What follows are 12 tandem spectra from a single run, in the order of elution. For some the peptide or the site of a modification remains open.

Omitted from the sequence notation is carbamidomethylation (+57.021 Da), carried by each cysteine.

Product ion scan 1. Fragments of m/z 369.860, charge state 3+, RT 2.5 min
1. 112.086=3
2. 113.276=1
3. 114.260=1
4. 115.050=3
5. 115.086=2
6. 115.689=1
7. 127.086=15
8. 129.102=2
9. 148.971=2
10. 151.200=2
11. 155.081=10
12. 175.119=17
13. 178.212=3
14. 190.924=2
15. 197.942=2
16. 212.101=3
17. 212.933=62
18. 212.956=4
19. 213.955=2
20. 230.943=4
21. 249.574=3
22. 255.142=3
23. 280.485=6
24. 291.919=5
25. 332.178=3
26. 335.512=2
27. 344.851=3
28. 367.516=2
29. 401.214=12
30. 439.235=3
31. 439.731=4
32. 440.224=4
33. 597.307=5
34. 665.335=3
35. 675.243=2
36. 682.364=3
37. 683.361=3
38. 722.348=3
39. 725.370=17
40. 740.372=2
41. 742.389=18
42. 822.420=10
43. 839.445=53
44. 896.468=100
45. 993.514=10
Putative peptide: GGPGPGAGRPER, probability 0.99
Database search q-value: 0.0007
Neutral mass: 1106.558 Da
Residues the ladder does not order: G6-R9, P10-E11
Ions assigned: Imm-R-NH3 = 112.09, b2 = 115.05, internal-GP-CO = 127.09, internal-GP = 155.08, y1 = 175.12, b3 = 212.10, y3 = 401.21, y9-H2O²⁺ = 439.73, y9-NH3²⁺ = 440.22, y5-NH3 = 597.31, y7-NH3 = 725.37, y7 = 742.39, y8-NH3 = 822.42, y8 = 839.45, y9 = 896.47, y10 = 993.51

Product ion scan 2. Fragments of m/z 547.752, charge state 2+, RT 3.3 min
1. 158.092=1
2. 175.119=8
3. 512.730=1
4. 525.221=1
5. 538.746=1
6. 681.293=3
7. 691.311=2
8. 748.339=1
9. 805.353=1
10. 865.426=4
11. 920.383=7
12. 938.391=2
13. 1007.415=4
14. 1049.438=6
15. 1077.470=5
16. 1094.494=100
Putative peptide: NDPQHVNDR, probability 0.98
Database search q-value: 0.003
Neutral mass: 1093.489 Da
Residues the ladder does not order: N1-D2, P3-V6
Ions assigned: y1-NH3 = 158.09, y1 = 175.12, precursor-H2O²⁺ = 538.75, b6 = 691.31, b7 = 805.35, y7 = 865.43, b8 = 920.38, precursor = 1094.49

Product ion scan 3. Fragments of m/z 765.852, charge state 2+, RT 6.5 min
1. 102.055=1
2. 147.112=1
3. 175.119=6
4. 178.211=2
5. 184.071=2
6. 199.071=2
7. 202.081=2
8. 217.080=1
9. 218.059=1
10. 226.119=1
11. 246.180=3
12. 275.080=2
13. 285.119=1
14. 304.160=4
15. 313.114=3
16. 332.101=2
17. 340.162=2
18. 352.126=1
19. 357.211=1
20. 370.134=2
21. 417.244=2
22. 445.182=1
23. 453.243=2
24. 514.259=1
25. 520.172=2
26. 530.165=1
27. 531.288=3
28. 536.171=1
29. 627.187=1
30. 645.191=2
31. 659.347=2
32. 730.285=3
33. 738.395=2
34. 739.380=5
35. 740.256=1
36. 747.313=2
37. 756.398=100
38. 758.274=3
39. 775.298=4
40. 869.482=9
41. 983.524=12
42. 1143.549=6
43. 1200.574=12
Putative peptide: GGSEGCNIPQNIER, probability 0.99
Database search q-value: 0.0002
Neutral mass: 1529.689 Da
Residues the ladder does not order: G1-S3
Ions assigned: Imm-E = 102.06, y1 = 175.12, b3-H2O = 184.07, internal-SE-H2O = 199.07, b3 = 202.08, internal-SE = 217.08, internal-GC = 218.06, internal-PQ = 226.12, internal-CN = 275.08, y2 = 304.16, b4-H2O = 313.11, internal-GCN = 332.10, internal-PQN = 340.16, b5-H2O = 370.13, y3 = 417.24, internal-GCNI = 445.18, internal-NIPQ = 453.24, y4-NH3 = 514.26, b6-H2O = 530.17, y4 = 531.29, b7-NH3 = 645.19, y5 = 659.35, y6-H2O = 738.40, y6 = 756.40, b8-NH3 = 758.27, b8 = 775.30, y7 = 869.48, y8 = 983.52, y9 = 1143.55, y10 = 1200.57

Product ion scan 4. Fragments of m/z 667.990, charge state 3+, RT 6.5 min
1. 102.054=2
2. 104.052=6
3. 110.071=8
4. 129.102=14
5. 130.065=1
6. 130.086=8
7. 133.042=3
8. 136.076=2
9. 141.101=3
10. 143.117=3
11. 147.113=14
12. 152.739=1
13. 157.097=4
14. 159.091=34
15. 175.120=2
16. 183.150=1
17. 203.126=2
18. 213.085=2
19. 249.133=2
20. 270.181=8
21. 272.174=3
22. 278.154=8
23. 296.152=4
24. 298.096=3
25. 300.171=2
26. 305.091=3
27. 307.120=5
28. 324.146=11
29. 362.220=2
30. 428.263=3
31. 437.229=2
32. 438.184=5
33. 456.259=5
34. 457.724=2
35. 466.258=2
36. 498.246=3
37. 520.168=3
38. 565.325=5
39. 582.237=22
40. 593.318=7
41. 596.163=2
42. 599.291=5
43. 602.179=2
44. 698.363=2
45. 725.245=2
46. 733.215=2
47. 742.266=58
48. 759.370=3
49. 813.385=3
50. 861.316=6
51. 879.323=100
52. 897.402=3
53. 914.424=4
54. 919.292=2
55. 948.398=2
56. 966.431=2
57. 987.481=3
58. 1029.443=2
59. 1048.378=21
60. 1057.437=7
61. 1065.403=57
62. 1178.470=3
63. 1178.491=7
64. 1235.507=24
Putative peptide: KVECLEVETTDVTGHER, probability 0.90
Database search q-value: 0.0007
Neutral mass: 2000.948 Da
Residues the ladder does not order: K1-E6, V7-E8, G14-E16
Ions assigned: Imm-E = 102.05, Imm-H = 110.07, Imm-C(cam) = 133.04, y1 = 175.12, y8²⁺ = 457.72, y4 = 498.25, y5 = 599.29, y6 = 698.36, b6 = 759.37, y7 = 813.39, y8-NH3 = 897.40, y8 = 914.42, b8 = 987.48

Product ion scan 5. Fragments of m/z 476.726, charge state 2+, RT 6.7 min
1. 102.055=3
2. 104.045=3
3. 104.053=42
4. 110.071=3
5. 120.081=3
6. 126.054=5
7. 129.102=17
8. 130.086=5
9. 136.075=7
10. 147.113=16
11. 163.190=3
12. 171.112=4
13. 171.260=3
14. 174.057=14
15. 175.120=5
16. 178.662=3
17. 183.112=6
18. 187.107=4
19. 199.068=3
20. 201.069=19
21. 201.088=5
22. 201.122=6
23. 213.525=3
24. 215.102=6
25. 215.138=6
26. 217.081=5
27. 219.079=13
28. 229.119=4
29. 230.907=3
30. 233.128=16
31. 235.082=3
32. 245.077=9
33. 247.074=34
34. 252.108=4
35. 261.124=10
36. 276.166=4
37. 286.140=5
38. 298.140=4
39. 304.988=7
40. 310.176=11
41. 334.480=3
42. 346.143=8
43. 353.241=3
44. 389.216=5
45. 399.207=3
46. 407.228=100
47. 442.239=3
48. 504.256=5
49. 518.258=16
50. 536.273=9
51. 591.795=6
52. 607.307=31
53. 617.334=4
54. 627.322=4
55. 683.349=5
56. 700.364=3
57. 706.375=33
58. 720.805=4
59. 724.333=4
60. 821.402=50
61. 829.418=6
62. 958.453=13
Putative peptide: MDVAEPYK, probability 0.99
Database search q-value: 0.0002
Neutral mass: 951.437 Da
Residues the ladder does not order: none
Ions assigned: Imm-E = 102.06, Imm-M = 104.05, y1-H2O = 129.10, y1-NH3 = 130.09, Imm-Y = 136.08, y1 = 147.11, internal-VA = 171.11, internal-DV-CO = 187.11, internal-AE = 201.09, internal-DV = 215.10, a2 = 219.08, internal-PY-CO = 233.13, b2 = 247.07, internal-PY = 261.12, internal-DVA = 286.14, internal-AEP = 298.14, y2 = 310.18, b3 = 346.14, y3-H2O = 389.22, y3 = 407.23, y4-H2O = 518.26, y4 = 536.27, y5 = 607.31, y6 = 706.38, y7 = 821.40

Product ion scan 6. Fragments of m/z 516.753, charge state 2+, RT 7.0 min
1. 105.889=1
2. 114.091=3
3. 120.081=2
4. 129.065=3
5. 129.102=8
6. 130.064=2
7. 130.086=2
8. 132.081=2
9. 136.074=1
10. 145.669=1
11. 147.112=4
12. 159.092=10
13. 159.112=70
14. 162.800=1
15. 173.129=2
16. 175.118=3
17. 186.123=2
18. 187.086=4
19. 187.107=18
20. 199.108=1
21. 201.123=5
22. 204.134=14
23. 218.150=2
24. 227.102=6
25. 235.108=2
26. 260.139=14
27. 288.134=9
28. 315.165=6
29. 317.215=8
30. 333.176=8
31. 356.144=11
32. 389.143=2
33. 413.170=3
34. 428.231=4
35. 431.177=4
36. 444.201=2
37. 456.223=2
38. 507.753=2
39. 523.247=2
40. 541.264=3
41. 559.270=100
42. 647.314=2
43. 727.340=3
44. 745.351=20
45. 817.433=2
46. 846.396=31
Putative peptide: SVTWPEEGK, probability 0.99
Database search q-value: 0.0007
Neutral mass: 1031.491 Da
Residues the ladder does not order: S1-V2, P5-E6
Ions assigned: y1-H2O = 129.10, y1-NH3 = 130.09, y1 = 147.11, Imm-W = 159.09, a2 = 159.11, internal-VT-CO = 173.13, y2-H2O = 186.12, b2 = 187.11, internal-PE-CO = 199.11, internal-VT = 201.12, y2 = 204.13, internal-PE = 227.10, internal-TW-CO = 260.14, internal-TW = 288.13, y3-H2O = 315.17, y3 = 333.18, internal-PEE = 356.14, b4-H2O = 456.22, y5-H2O = 541.26, y5 = 559.27, y6-H2O = 727.34, y6 = 745.35, y7 = 846.40

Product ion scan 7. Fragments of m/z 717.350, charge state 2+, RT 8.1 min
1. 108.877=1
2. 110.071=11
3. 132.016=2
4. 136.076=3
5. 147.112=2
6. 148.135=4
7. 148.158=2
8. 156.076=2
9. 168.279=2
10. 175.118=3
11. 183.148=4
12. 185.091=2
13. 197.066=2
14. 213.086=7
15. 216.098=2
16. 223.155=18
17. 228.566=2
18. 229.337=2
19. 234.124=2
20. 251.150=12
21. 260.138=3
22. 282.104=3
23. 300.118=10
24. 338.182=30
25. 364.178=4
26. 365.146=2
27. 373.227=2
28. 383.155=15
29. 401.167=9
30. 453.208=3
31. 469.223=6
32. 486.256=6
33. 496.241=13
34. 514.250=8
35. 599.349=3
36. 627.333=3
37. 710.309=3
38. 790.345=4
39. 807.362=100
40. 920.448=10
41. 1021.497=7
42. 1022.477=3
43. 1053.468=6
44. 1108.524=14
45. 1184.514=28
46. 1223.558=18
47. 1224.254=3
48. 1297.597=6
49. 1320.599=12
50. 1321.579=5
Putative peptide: LPDSTIPQEDYR, probability 0.50; or IPDSTIPQEDYR, probability 0.50
I/L variants: identical fragment masses.
Neutral mass: 1432.685 Da
Ions assigned for the leading candidate: Imm-Y = 136.08, y1 = 175.12, a2 = 183.15, internal-PD-CO = 185.09, internal-PD = 213.09, internal-PDS = 300.12, y2 = 338.18, internal-PDST = 401.17, y3 = 453.21, a5 = 486.26, b5-H2O = 496.24, b5 = 514.25, b6 = 627.33, y5 = 710.31, y6 = 807.36, y7 = 920.45, y8 = 1021.50, y9 = 1108.52, y10 = 1223.56, y11 = 1320.60

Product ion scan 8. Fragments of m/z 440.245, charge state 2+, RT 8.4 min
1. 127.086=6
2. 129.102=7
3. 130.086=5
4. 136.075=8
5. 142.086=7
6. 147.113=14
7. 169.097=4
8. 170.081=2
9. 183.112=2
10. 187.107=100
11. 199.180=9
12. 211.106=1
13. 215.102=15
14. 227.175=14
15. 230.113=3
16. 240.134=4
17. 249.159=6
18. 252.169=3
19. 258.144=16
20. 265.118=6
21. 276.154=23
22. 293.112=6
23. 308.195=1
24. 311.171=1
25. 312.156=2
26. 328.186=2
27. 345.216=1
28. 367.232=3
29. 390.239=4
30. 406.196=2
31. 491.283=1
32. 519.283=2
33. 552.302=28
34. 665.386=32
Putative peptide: DVILYEK, probability 0.80
Neutral mass: 878.475 Da
Ions assigned: y1-H2O = 129.10, y1-NH3 = 130.09, Imm-Y = 136.08, y1 = 147.11, a2 = 187.11, internal-IL-CO = 199.18, b2 = 215.10, internal-IL = 227.18, y2-H2O = 258.14, internal-YE-CO = 265.12, y2 = 276.15, internal-YE = 293.11, b3 = 328.19, internal-ILY = 390.24, internal-LYE = 406.20, internal-ILYE = 519.28, y4 = 552.30, y5 = 665.39

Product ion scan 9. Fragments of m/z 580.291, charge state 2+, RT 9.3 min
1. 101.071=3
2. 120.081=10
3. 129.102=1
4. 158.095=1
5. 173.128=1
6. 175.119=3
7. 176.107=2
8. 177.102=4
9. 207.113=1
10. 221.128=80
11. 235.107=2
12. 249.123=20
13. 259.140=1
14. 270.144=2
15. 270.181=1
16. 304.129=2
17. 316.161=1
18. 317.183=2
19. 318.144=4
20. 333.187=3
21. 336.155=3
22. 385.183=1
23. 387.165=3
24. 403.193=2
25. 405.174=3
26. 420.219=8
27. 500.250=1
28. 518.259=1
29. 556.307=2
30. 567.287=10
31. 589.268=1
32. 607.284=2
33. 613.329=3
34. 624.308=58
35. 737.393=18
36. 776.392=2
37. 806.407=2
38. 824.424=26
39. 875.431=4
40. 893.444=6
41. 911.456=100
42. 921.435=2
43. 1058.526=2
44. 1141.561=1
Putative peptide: TFSFSSSLQR, probability 0.55; or TFSSFSSLQR, probability 0.35
Two adjacent residues could be the other way round.
Neutral mass: 1158.567 Da
Ions assigned for the leading candidate: Imm-Q = 101.07, Imm-F = 120.08, y1-NH3 = 158.10, y1 = 175.12, internal-FS-CO = 207.11, a2 = 221.13, internal-FS = 235.11, b2 = 249.12, b3-H2O = 318.14, b3 = 336.16, y7-H2O = 806.41, y7 = 824.42, y8-H2O = 893.44, y8 = 911.46, y9 = 1058.53

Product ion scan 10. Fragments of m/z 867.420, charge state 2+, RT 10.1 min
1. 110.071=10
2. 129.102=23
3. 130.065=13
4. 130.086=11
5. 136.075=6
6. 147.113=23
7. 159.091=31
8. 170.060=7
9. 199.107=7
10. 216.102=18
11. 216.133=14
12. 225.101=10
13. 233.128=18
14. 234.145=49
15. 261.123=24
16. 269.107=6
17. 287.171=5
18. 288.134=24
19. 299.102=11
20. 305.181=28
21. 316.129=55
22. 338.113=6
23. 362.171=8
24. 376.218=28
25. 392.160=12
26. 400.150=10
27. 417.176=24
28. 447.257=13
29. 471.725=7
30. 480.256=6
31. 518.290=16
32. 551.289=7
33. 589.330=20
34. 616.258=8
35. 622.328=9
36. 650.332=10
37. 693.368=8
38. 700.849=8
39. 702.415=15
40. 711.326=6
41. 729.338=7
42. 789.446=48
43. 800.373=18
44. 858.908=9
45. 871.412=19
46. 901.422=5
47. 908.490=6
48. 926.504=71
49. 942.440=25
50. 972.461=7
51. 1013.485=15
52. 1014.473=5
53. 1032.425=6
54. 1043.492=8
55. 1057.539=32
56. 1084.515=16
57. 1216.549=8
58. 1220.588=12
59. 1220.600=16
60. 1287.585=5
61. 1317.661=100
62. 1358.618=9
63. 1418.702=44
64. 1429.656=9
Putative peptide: WETPYMHALAAAASSK, probability 0.75; or WETPYMHALAAASASK, probability 0.20
Two adjacent residues could be the other way round.
Neutral mass: 1732.825 Da
Ions assigned for the leading candidate: Imm-H = 110.07, y1-H2O = 129.10, y1-NH3 = 130.09, Imm-Y = 136.08, y1 = 147.11, Imm-W = 159.09, internal-TP = 199.11, y2-H2O = 216.13, internal-PY-CO = 233.13, y2 = 234.15, internal-PY = 261.12, internal-MH = 269.11, a2 = 288.13, b2 = 316.13, internal-TPY = 362.17, internal-PYM = 392.16, b3 = 417.18, y13-H2O²⁺ = 650.33, y14-H2O²⁺ = 700.85, y9 = 789.45, precursor-NH3²⁺ = 858.91, y10-H2O = 908.49, y10 = 926.50, y11 = 1057.54, y12 = 1220.60, y13 = 1317.66, y14 = 1418.70

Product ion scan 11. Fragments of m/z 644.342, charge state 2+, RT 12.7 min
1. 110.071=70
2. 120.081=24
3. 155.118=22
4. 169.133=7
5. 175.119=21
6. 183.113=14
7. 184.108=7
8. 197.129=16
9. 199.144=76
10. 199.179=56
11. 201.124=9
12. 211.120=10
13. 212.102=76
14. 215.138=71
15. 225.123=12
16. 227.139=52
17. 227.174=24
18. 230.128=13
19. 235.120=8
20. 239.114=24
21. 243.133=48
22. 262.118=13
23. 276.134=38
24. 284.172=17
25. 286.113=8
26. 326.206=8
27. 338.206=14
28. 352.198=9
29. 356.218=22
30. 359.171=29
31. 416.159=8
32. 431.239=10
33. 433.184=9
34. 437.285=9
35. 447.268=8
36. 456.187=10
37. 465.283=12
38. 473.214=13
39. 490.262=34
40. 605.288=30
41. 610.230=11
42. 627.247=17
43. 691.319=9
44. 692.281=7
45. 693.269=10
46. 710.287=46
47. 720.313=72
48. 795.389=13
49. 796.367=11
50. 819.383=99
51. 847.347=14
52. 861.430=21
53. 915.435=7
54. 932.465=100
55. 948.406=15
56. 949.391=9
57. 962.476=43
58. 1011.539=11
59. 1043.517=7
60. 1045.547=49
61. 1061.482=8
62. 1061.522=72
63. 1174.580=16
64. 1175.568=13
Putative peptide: EIILVDDLSDR, probability 0.99
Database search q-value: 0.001
Neutral mass: 1286.669 Da
Residues the ladder does not order: E1-I2, L8-D10
Ions assigned: y1 = 175.12, a2 = 215.14, b2-H2O = 225.12, b2 = 243.13, b3-H2O = 338.21, b3 = 356.22, y3-H2O = 359.17, y4 = 490.26, y5 = 605.29, y6 = 720.31, y7 = 819.38, y8-NH3 = 915.44, y8 = 932.47, y9 = 1045.55

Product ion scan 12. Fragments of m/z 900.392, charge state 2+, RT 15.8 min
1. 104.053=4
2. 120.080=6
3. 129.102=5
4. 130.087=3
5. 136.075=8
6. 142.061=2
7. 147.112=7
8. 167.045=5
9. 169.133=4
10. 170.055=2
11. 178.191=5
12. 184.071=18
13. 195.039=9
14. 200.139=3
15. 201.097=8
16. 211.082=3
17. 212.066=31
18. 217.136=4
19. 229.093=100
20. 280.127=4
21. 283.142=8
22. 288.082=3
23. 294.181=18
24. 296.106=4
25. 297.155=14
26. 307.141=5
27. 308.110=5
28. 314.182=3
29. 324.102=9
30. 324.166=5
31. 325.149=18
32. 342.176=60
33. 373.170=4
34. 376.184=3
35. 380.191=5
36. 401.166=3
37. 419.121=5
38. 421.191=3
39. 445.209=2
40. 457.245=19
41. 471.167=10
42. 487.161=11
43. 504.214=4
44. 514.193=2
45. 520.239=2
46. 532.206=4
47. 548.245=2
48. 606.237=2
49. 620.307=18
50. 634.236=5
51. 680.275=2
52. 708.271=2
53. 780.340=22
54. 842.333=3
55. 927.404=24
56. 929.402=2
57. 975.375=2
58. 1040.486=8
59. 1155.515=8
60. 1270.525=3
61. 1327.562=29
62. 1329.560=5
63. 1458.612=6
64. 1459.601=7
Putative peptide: NNLMGDDIFCYYFK, probability 0.99
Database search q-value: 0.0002
Neutral mass: 1798.769 Da
Residues the ladder does not order: G5-D6
Ions assigned: Imm-M = 104.05, Imm-F = 120.08, y1-H2O = 129.10, y1-NH3 = 130.09, Imm-Y = 136.08, y1 = 147.11, a2 = 201.10, b2-H2O = 211.08, b2-NH3 = 212.07, b2 = 229.09, internal-GDD = 288.08, y2 = 294.18, internal-CY-CO = 296.11, a3 = 314.18, internal-CY = 324.10, b3-H2O = 324.17, b3-NH3 = 325.15, b3 = 342.18, internal-DIF = 376.18, internal-GDDI = 401.17, internal-MGDD = 419.12, internal-IFC = 421.19, y3 = 457.25, internal-FCY = 471.17, internal-CYY = 487.16, y4 = 620.31, internal-FCYY = 634.24, y5 = 780.34, y6 = 927.40, y7 = 1040.49, y8 = 1155.52, y10 = 1327.56, y11 = 1458.61

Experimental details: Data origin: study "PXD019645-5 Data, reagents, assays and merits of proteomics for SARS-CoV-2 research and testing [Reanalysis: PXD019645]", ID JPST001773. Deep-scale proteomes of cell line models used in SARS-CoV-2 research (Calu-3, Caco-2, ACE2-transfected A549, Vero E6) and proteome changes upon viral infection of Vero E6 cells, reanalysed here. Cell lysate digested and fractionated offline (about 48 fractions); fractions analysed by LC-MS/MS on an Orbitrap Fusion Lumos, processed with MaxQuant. Enzymatic digestion was performed using trypsin. Mass spectrometer: Orbitrap Fusion Lumos.